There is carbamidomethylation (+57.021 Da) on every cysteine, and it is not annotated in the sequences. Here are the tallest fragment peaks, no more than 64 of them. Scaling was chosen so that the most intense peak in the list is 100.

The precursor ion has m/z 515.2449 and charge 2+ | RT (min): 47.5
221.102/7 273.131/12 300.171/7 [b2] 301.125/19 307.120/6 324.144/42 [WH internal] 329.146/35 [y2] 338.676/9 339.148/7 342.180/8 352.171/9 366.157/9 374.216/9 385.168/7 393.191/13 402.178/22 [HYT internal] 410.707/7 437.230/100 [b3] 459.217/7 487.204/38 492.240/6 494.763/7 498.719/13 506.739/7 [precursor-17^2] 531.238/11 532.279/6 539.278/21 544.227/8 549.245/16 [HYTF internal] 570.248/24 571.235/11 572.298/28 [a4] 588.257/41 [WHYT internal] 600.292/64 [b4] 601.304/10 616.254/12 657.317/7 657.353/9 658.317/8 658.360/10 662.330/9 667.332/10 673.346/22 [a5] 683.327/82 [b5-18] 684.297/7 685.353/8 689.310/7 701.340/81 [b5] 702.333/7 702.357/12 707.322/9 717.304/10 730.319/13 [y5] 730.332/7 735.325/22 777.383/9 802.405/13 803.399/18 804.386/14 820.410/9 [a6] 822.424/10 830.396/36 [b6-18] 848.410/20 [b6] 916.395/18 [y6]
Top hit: IWHYTFY
Conf.: near certain, 99%
Other possibilities: none
Modified residues: none | Calculated mass: 1028.4756 Da | Precursor error: -0.3 ppm | Share of listed intensity explained: 56% | Cleavages seen: 6 of 6 | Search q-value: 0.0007 | Protein: Actin, cytoplasmic 2 (NEF87_003313, A0ABY6HUK8) | Species: Candidatus Lokiarchaeum

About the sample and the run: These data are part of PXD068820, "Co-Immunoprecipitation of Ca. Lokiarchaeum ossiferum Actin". Taxonomy: Candidatus Lokiarchaeum ossiferum. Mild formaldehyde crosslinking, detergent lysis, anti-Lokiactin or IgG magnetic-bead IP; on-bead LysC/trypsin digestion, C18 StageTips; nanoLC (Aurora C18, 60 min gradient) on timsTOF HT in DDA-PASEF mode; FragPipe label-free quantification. Sample conditions: material: formaldehyde-crosslinked cell lysate; treatment: anti-Lokiactin antibody pull-down; extract: immunoprecipitation, on-bead digest. The sample was digested using trypsin. Spectra were acquired on timsTOF HT.